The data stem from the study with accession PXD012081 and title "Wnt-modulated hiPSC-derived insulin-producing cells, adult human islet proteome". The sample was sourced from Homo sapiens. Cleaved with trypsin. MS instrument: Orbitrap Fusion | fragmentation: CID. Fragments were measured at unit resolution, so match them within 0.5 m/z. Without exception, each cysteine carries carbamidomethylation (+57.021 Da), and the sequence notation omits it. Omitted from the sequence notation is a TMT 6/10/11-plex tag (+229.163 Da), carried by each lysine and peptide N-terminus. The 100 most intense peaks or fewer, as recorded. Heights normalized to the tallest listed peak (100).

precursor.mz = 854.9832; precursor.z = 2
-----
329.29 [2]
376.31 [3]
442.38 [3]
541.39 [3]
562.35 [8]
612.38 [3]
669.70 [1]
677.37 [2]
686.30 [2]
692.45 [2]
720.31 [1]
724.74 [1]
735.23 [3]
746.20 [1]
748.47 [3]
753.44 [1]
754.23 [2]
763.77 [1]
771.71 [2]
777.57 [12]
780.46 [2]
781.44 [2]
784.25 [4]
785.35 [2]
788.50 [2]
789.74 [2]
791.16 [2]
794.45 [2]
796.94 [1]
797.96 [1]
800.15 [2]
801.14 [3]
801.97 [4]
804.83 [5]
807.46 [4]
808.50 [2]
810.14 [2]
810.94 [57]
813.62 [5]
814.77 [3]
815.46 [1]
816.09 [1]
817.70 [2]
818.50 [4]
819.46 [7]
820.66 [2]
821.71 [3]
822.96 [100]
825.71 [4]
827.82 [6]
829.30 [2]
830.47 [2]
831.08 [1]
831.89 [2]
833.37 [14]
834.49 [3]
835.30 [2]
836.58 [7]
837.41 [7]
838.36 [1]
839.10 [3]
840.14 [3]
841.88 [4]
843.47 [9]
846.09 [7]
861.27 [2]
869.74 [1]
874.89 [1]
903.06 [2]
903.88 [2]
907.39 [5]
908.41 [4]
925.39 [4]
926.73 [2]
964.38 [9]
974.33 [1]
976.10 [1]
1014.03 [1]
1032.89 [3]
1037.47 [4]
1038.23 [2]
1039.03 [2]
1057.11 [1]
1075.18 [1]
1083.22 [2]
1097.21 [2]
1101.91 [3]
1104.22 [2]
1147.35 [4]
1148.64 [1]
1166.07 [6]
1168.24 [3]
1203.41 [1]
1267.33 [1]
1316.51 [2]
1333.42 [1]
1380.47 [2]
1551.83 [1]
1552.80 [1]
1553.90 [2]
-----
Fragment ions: 541.39 = b3, 562.35 = y3, 612.38 = b4, 784.25 = b6, 785.35 = b6 isotope, 907.39 = y6-H2O, 925.39 = y6, 1147.35 = b9, 1380.47 = y11
Best candidate: VLVAGDTM(+15.99)DSVK, 0.90
Elemental formula: C68[13C]8H131N15[15N]2O24S
Theoretical neutral mass: 1707.9483 Da
Precursor error: +2.1 ppm
Share of listed intensity explained: 8%
Backbone bonds with an ion: 5 of 11
From protein: AP-2 complex subunit alpha-2 (AP2A2, O94973)
Position in protein: 154-165
Taxon: Homo sapiens
Stretches of unproven order: L2-V3, G5-D6, T7-D9, S10-K12